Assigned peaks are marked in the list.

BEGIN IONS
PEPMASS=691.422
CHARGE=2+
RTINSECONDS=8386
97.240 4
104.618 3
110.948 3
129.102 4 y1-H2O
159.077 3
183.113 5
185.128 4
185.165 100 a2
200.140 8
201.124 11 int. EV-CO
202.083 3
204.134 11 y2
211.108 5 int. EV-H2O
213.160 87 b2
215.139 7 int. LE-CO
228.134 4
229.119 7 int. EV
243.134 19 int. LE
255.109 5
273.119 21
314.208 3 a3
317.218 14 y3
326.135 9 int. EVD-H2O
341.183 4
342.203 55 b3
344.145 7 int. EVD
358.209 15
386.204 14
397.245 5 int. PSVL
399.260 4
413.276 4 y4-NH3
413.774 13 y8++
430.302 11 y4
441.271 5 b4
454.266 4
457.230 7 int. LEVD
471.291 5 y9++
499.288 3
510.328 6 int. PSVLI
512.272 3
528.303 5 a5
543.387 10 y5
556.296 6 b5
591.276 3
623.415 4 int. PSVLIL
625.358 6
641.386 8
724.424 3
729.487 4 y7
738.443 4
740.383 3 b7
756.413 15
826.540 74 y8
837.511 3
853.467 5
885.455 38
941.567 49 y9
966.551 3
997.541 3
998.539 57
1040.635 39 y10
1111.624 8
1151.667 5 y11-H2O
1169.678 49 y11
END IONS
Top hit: VLEVDPSVLILGK [almost certain]
Mods: none; Formula: C64H112N14O19; Calculated monoisotopic mass: 1380.8228 Da; Cleavages seen: 10 of 12; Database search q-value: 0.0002; From protein: Cystathionine beta-synthase (Cbs, Q9VRD9); Position in protein: 471-483; Order taken from the database: V1-L2, G12-K13

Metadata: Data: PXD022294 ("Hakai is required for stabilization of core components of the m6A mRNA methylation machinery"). Sample from Drosophila melanogaster. The sample: strain: S2R+; material: cells; silac mix: Hakai knockdown (heavy) vs lacZ control knockdown (light), forward. Proteins were digested with trypsin. Tandem mass spectra were obtained on Q Exactive Plus by means of HCD fragmentation.